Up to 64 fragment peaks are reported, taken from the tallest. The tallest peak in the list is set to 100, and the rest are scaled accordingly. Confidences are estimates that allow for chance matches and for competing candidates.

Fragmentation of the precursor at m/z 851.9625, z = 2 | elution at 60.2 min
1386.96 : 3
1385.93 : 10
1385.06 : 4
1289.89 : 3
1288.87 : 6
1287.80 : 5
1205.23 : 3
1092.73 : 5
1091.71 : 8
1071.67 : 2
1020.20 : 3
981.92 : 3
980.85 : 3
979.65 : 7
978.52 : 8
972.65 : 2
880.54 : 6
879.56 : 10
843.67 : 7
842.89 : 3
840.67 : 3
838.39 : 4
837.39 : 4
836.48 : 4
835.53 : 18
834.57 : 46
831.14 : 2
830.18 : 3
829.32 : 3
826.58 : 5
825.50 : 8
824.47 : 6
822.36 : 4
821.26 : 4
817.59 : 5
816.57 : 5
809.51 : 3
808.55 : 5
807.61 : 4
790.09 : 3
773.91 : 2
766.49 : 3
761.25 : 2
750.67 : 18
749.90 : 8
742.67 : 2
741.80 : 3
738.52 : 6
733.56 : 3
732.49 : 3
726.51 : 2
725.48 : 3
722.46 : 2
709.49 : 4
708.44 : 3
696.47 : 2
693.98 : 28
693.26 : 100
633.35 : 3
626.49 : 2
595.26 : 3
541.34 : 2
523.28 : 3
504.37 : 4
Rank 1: GFNPPVLVFVQ(deam)SIER - fairly confident
Mods: deamidation on Q11
Monoisotopic mass: 1701.9090 Da
Error: +0.8 ppm
Explained intensity: 39%
Cleavages seen: 9 of 14
Species: Homo sapiens
Peak annotations:
504.37 y4
595.26 b6-NH3
633.35 y5
693.26 y12^2+
708.44 b7-NH3
725.48 b7
732.49 y6
749.90 y13^2+
824.47 b8
879.56 y7
880.54 y7 isotope
978.52 y8
1091.71 y9
1092.73 y9 isotope
1287.80 y11

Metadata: Organism(s): Homo sapiens. The sample: strain: HEK293T; material: cells; treatment: bait: MALAT1-targeting guide RNA; method: CARPID proximity labelling, LC-MS/MS. For digestion, trypsin was used. The fragment scans are low resolution (about ±0.5 m/z).